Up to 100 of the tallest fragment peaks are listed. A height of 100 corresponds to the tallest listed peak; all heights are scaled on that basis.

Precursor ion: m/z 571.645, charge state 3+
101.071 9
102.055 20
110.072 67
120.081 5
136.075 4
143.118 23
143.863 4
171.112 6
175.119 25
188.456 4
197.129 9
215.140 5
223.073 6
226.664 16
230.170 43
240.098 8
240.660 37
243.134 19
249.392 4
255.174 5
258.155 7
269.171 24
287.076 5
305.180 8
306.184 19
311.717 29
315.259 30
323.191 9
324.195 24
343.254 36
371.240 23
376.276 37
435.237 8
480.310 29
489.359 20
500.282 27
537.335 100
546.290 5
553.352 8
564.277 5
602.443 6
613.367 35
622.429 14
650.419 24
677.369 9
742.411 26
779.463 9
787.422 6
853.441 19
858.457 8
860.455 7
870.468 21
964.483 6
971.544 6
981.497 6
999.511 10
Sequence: [TMT6plex]-IHGLEQELELM[Oxidation]R, 99%
Formula: C71[13C]4H126N19[15N]O23S | Calculated monoisotopic mass: 1711.9130 Da | Explained intensity: 69% | Bonds covered: 9 of 11 | Protein match: 5-azacytidine-induced protein 2 (AZI2, Q9H6S1) | Protein positions: 169-180 | Organism: Homo sapiens | Precursor neutral mass: 1711.913 Da | Order taken from the database: Q6-E7, L10-M11
Fragment ions:
b(3)	537.335
imm H	110.072
whole tag	230.170
b(2)++	240.660
b(1)	343.254
y(5)-CH4SO	613.367
a(1)	315.259
b(2)	480.310
y(4)-CH4SO	500.282
y(6)-CH4SO	742.411
y(1)	175.119
b(3)++	269.171
b(4)	650.419
y(3)-CH4SO	371.240
internal-GL-CO	143.118
y(7)-CH4SO	870.468
imm E	102.055
internal-LE	243.134
y(8)-CH4SO	999.511
imm Q	101.071
b(5)	779.463
y(5)	677.369
y(3)	435.237
y(2)-CH4SO	258.155
internal-GL	171.112
y(4)	564.277
internal-LE-CO	215.140

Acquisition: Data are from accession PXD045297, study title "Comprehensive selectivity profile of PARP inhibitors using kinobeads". The sample derives from Homo sapiens. Sample details: material: lysate mix of HEK293, K-562, HepG2 cells and placenta; method: kinobeads pull-down, TMT labelled. Peptides were generated by digestion with trypsin.